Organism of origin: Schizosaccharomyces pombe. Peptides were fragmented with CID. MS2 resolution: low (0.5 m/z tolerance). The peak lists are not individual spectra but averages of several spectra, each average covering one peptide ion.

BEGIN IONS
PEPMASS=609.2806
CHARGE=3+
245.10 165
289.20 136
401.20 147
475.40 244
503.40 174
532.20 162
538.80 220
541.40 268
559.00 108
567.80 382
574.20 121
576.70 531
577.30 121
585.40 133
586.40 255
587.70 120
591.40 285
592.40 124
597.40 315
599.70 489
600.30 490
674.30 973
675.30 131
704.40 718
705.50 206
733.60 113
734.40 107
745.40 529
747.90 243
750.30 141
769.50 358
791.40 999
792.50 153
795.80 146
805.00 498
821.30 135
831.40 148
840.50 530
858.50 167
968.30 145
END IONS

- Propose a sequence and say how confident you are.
  DESSPYAAM[+15.9949]LAAQDAAAK (prob. 99%)

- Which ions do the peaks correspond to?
  245.10 b2, 289.20 y3, 401.20 b4-H2O, 475.40 y5, 503.40 y10++, 532.20 b10-H2O++, 538.80 y11++, 541.40 b10++, 567.80 b11-H2O++, 574.20 y12++, 576.70 b11++, 585.40 y6-H2O, 586.40 y6-NH3, 674.30 y7, 675.30 y7 M+1, 704.40 y14++, 745.40 y8, 747.90 y15++, 750.30 b7, 769.50 b15++, 791.40 y16++, 805.00 b16++, 821.30 b8, 831.40 b17-H2O++, 840.50 b17++, 858.50 y9, 968.30 b9

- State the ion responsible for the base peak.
  m/z 791.40 is due to y16++, that is, the last 16 residues (SSPYAAMLAAQDAAAK), charge 2+.

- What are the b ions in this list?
  b2, b7, b8, b9, b10, b11, b15, b16 and b17.